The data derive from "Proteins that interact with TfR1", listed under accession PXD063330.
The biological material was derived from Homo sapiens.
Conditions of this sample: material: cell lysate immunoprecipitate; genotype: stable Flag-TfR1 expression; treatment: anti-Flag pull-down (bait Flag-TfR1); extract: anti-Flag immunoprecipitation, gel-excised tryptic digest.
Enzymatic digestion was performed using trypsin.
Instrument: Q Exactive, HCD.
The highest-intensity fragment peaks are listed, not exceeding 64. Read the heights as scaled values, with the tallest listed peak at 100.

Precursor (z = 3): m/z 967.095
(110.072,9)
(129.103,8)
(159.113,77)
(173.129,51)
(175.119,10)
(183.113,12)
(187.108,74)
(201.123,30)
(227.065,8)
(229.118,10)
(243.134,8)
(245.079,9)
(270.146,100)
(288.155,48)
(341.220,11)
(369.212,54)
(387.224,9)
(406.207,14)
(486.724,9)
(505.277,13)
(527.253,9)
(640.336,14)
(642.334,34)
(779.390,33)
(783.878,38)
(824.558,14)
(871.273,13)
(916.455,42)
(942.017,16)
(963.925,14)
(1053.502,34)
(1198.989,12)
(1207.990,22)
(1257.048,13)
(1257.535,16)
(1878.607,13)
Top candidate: SVTVVEDDEDEDGDDLLHHHHVSGSR
Conf.: probable, 90%
Alternative assignments: nothing close
PTMs: none
Chemical formula: C118H179N37O49
Theoretical neutral mass: 2898.2652 Da
Bond coverage: 12 of 25
From protein: Isoform C of Prelamin-A/C (LMNA, P02545-2)
Location: 546-571
Neutral mass: 2898.263 Da
Assigned peaks:
mz,ion
175.119,y1
406.207,y4
505.277,y5
642.334,y6
779.390,y7
916.455,y8
1053.502,y9
527.253,y9²⁺
640.336,y11²⁺
783.878,y14²⁺
1257.048,y22²⁺
187.108,b2
288.155,b3
387.224,b4
1198.989,y21-NH3²⁺
270.146,b3-H2O
369.212,b4-H2O
159.113,a2
173.129,int. VT-CO
183.113,int. VT-H2O
201.123,int. VT
227.065,int. ED-H2O
229.118,int. VE
245.079,int. ED
110.072,imm. H